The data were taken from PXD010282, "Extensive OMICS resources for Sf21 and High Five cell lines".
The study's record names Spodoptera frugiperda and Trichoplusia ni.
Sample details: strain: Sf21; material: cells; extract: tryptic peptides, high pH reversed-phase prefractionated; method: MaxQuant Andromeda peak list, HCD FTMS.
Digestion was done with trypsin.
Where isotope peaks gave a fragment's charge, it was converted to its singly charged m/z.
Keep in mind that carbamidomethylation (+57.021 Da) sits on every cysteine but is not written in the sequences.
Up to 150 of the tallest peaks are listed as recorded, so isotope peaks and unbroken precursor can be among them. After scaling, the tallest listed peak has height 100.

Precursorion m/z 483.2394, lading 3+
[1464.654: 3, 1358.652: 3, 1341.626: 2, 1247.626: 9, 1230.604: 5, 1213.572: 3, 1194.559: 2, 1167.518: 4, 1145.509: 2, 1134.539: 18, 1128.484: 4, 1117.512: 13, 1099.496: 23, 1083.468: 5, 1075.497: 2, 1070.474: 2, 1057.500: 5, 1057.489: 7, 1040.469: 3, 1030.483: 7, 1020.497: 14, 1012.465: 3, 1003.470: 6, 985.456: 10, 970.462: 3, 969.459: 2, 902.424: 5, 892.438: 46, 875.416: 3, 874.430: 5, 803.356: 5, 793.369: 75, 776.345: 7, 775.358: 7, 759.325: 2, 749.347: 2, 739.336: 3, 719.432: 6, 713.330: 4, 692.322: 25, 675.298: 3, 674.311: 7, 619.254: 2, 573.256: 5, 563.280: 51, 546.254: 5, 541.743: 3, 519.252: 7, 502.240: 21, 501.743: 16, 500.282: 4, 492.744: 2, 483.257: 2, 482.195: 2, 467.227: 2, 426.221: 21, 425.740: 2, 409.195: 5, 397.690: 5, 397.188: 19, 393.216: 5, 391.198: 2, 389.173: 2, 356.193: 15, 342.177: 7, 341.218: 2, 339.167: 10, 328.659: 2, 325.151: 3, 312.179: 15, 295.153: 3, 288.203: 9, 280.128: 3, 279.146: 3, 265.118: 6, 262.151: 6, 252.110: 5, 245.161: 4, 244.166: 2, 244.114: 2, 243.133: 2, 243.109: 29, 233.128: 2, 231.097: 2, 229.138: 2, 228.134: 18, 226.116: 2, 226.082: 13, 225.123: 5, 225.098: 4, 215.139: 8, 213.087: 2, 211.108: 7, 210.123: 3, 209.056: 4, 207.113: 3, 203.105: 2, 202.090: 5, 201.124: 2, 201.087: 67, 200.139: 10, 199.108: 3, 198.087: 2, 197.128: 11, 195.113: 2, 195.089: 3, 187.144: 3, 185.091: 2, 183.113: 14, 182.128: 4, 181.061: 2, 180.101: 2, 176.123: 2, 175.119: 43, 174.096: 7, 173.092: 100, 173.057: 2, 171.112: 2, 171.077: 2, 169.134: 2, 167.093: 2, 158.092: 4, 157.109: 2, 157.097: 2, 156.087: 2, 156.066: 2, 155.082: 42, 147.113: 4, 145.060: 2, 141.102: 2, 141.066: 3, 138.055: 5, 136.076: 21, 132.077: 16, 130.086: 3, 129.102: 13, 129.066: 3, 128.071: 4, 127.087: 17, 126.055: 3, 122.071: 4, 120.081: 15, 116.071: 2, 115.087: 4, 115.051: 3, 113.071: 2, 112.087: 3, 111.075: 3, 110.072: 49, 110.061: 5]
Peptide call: AELNQVTEHNHR
Match confidence: firm
Other contenders: none found
Modified residues: none; Matched intensity: 64%; Backbone bonds with an ion: 10 of 11; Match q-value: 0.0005; Protein: Probable RNA-binding protein CG14230 isoform X3 (LOC118265972, A0A9R0DNG8); Precursor neutral mass: 1446.696 Da; Order not shown by the fragments: A1-E2
Explained peaks:
* 175.12 = y1+
* 312.18 = y2+
* 426.22 = y3+
* 563.28 = y4+
* 692.32 = y5+
* 793.37 = y6+
* 397.19 = y6++
* 892.44 = y7+
* 1020.50 = y8+
* 1134.54 = y9+
* 1247.63 = y10+
* 201.09 = b2+
* 157.11 = y1-H2O+
* 158.09 = y1-NH3+
* 295.15 = y2-NH3+
* 409.20 = y3-NH3+
* 546.25 = y4-NH3+
* 674.31 = y5-H2O+
* 675.30 = y5-NH3+
* 775.36 = y6-H2O+
* 776.35 = y6-NH3+
* 874.43 = y7-H2O+
* 875.42 = y7-NH3+
* 1003.47 = y8-NH3+
* 501.74 = y8-H2O++
* 502.24 = y8-NH3++
* 1117.51 = y9-NH3+
* 1230.60 = y10-NH3+
* 1358.65 = y11-H2O+
* 173.09 = a2+
* 183.11 = internal-VT-H2O
* 200.14 = internal-LN-CO
* 201.12 = internal-VT
* 203.11 = internal-TE-CO
* 213.09 = internal-TE-H2O
* 215.14 = internal-EL-CO
* 225.12 = internal-EL-H2O
* 228.13 = internal-LN
* 231.10 = internal-TE
* 243.11 = internal-NQ
* 243.13 = internal-EL
* 252.11 = internal-HN
* 342.18 = internal-NQV
* 356.19 = internal-LNQ
* 467.23 = internal-VTEH
* 110.07 = H immonium
* 112.09 = R-NH3 immonium
* 111.08 = H immonium 13C
* 174.10 = a2+ 13C
* 176.12 = y1+ 13C
* 202.09 = b2+ 13C
* 229.14 = internal-LN 13C
* 244.11 = internal-NQ 13C
* 397.69 = y6++ 13C